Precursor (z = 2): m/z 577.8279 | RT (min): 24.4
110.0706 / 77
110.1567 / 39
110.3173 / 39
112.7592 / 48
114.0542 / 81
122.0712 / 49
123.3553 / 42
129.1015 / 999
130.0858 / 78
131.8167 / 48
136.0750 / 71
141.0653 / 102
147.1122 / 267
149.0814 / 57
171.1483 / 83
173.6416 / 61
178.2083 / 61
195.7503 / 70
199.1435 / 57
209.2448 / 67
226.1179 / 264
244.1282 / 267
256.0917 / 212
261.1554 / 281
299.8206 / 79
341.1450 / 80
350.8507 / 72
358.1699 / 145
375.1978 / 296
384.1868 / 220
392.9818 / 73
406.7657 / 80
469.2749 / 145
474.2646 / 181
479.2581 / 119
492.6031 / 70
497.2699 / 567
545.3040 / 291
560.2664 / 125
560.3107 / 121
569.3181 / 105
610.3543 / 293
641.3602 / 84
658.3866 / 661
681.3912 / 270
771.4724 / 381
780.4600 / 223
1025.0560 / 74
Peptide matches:
1. (+26)-GGDKILAVNNK (prob. 0.90)
Calculated mass: 1153.6455 Da
Precursor mass error: -3.7 ppm
Matched intensity: 76%
Bond coverage: 9 of 10
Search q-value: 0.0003
Source protein: Peptidase family M61 domain protein (Fjoh_2360, A5FHC7)
Position in protein: 540-550
Organism: Flavobacterium johnsoniae
Neutral mass: 1153.641 Da
Ion assignments: 129.1015 [y_1-H2O] | 658.3866 [y_6] | 497.2699 [b_5] | 771.4724 [y_7] | 375.1978 [y_3] | 610.3543 [b_6] | 545.3040 [y_5] | 261.1554 [y_2] | 681.3912 [b_7] | 244.1282 [y_2-NH3] | 147.1122 [y_1] | 780.4600 [b_8] | 384.1868 [b_4] | 256.0917 [b_3] | 474.2646 [y_4] | 358.1699 [y_3-NH3] | 469.2749 [a_5] | 479.2581 [b_5-H2O] | 569.3181 [p-NH3++] | 141.0653 [b_2] | 641.3602 [y_6-NH3] | 130.0858 [y_1-NH3]

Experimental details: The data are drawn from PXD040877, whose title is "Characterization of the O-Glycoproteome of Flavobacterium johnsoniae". The material is from Flavobacterium johnsoniae UW101. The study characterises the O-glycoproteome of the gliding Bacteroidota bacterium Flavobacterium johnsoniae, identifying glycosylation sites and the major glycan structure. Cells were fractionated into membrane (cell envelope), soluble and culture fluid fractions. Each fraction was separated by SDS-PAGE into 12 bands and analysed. Recorded for this sample: strain: UW101; extract: SDS-PAGE gel bands, trypsin digest. Protease: trypsin. Instrument for these spectra: Orbitrap Fusion Lumos.